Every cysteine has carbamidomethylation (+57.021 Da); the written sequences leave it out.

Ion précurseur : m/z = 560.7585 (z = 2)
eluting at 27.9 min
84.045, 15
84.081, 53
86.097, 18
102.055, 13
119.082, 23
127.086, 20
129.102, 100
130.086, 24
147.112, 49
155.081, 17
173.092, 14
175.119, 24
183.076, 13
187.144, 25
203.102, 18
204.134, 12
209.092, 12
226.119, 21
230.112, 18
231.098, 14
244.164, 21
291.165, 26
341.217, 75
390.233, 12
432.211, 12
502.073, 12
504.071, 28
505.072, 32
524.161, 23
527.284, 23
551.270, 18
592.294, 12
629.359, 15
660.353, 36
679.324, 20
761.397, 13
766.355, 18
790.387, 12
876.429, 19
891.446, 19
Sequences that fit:
1. EAGPSSSDVSGK	0.99
Chemical formula: C44H73N13O21; Theoretical neutral mass: 1119.5044 Da; Error: -1.7 ppm; Backbone bonds with an ion: 8 of 11; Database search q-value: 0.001; Neutral mass: 1119.502 Da; Order not fixed by the main ion series: E1-G3, S7-D8
Annotation: Imm-E-18 84.045, Imm-K-17 84.081, a1 102.055, y1-18 129.102, y1-17 130.086, y1 147.112, a2 173.092, b2-18 183.076, y2 204.134, AGP internal 226.119, a3 230.112, y3 291.165, y4 390.233, y9^2+ 432.211, y6 592.294, y7 679.324, y8 766.355

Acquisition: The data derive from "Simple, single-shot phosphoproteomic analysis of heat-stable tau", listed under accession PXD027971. The study's record names Macaca mulatta and Rattus norvegicus. Heat-stable (boiled, high salt, beta-mercaptoethanol) brain lysate; DTT or TCEP reduction, iodoacetamide alkylation, trypsin digestion, C18 desalting; total or TiO2-enriched phosphopeptides; nanoAcquity C18 140 min gradient, Q Exactive Plus, top-20 DDA HCD. Sample conditions: material: dorsolateral prefrontal cortex; time: 19.5 years of age; age group: aged, low tau phosphorylation; extract: heat-stable fraction, total lysate (unenriched). Protein cleavage by trypsin.